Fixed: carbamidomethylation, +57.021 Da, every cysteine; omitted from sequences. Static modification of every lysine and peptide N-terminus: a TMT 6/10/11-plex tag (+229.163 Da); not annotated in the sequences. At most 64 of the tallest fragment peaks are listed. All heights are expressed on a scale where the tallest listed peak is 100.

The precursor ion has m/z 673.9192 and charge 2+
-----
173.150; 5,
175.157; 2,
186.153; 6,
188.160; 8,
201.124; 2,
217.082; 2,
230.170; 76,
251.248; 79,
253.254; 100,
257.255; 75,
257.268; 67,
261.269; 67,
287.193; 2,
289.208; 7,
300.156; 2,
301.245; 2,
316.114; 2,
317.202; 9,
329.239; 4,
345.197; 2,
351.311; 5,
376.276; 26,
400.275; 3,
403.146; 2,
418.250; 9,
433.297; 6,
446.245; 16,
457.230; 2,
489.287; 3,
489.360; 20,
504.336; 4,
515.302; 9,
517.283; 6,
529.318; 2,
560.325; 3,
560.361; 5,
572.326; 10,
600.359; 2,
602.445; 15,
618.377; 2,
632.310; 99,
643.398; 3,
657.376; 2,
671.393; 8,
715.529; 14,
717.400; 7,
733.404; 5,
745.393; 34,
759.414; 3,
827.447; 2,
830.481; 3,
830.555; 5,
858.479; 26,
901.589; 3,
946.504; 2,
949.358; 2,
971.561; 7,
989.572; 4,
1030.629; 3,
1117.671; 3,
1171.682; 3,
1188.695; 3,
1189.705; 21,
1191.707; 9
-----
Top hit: SEADILLK [almost certain]
Modifications: only the fixed ones
Precursor error: +1.2 ppm
Matched intensity: 42%
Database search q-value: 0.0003
Order not fixed by the main ion series: none
What each peak is: 230.170 [intact tag], 289.208 [a1], 300.156 [internal ADI], 316.114 [internal EAD], 317.202 [b1], 376.276 [y1], 418.250 [a2], 446.245 [b2], 489.287 [a3], 489.360 [y2], 517.283 [b3], 602.445 [y3], 632.310 [b4], 715.529 [y4], 717.400 [a5], 745.393 [b5], 830.481 [a6], 830.555 [y5], 858.479 [b6], 901.589 [y6], 971.561 [b7], 1030.629 [y7]

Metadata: Sample organism: Mytilus galloprovincialis. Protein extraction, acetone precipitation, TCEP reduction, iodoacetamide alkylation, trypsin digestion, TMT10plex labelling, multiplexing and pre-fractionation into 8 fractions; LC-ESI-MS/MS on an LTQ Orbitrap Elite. The proteins were cleaved with trypsin. The experiment used LTQ Orbitrap Elite as its mass spectrometer.